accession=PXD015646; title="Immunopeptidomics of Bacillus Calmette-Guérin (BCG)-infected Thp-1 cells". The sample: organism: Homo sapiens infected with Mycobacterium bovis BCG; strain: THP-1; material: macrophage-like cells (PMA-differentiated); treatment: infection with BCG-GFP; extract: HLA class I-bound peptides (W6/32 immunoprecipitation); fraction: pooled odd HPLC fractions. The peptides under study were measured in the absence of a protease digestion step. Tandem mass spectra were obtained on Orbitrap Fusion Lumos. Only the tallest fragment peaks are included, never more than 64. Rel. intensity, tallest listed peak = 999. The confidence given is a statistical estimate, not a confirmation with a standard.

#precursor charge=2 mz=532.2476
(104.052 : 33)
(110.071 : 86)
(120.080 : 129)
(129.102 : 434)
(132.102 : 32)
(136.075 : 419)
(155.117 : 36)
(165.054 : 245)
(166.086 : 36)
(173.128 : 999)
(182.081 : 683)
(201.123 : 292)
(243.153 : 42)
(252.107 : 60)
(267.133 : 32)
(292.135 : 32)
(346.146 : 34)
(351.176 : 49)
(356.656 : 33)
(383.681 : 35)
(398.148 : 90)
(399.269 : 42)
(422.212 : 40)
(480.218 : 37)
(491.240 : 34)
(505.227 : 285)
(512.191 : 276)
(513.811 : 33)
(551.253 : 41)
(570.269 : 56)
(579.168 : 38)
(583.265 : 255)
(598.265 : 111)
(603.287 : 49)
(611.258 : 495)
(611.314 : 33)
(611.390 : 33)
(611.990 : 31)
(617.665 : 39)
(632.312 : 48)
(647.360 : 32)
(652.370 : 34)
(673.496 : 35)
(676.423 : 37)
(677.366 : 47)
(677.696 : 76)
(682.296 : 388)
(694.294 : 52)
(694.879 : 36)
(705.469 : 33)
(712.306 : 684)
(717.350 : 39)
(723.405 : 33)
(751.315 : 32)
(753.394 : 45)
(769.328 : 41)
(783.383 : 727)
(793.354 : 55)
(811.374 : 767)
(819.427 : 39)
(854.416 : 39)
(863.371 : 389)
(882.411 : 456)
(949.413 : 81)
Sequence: SIMEHNVAY - near certain, 99%
Mods: none
Molecular formula: C46H70N12O15S
Monoisotopic mass: 1062.4804 Da
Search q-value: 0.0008
Protein: Protein kinase C beta type (PRKCB, P05771)
Protein positions: 552-560
Fragment annotation: 104.052: immonium M; 110.071: immonium H; 136.075: immonium Y; 173.128: a2; 182.081: y1; 201.123: b2; 252.107: internal HN; 351.176: internal HNV; 356.656: b6^2+; 398.148: internal MEH; 422.212: internal HNVA; 480.218: y8-17^2+; 512.191: internal MEHN; 570.269: a5; 598.265: b5; 603.287: y5; 694.294: b6-18; 712.306: b6; 783.383: a7; 811.374: b7; 854.416: a8; 863.371: y7; 882.411: b8